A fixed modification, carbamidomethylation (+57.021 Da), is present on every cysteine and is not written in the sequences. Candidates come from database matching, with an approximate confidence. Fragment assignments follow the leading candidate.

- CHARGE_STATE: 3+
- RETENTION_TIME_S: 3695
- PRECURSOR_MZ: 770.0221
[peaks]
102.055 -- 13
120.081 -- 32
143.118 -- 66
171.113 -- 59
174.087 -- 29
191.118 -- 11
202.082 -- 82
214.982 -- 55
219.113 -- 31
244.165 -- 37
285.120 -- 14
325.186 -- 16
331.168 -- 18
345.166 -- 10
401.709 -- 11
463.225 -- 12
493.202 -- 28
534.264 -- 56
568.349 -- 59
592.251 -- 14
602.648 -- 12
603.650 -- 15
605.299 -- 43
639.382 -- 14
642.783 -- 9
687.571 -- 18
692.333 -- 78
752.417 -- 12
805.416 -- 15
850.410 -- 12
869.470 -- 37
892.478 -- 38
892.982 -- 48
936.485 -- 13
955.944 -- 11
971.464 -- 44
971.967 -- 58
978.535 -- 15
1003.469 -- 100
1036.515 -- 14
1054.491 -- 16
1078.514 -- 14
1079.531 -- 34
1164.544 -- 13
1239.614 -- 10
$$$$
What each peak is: 463.225 = y4; 534.264 = y5 +A; 605.299 = y6 +A; 692.333 = y7 +S; 805.416 = y8 +L; 1164.544 = y11 +EET; 1003.469 = y18 2+; 202.082 = b2 +NS; 971.464 = y18-CH4SO 2+; 285.120 = b3-H2O; 174.087 = a2; 102.055 = imm(E); 120.081 = imm(F); 971.967 = y18-CH4SO 2+ isotope
Candidate: NSTPFM[+15.9949]AEHLEETLSAASSNR (strong)
Calculated monoisotopic mass: 2307.0437 Da
Precursor error: +0.3 ppm
Matched intensity: 44%
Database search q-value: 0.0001
Source protein: Eukaryotic translation initiation factor 4E transporter (Eif4enif1, Q9EST3)
Protein positions: 452-472
Species: Mus musculus
Order taken from the database: N1-S2, P4-L10, E11-T13, S18-R21

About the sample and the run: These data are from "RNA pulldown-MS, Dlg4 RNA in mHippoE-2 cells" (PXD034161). The sample material stems from Mus musculus. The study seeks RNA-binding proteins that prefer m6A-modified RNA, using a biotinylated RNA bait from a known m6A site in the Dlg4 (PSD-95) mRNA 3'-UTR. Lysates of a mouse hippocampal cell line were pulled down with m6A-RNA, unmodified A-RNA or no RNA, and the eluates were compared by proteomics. Recorded for this sample: strain: mHippoE-2; material: hippocampal cell line lysate; extract: RNA pulldown, streptavidin-agarose, biotin elution. The protease here was trypsin. The instrument was Q Exactive HF.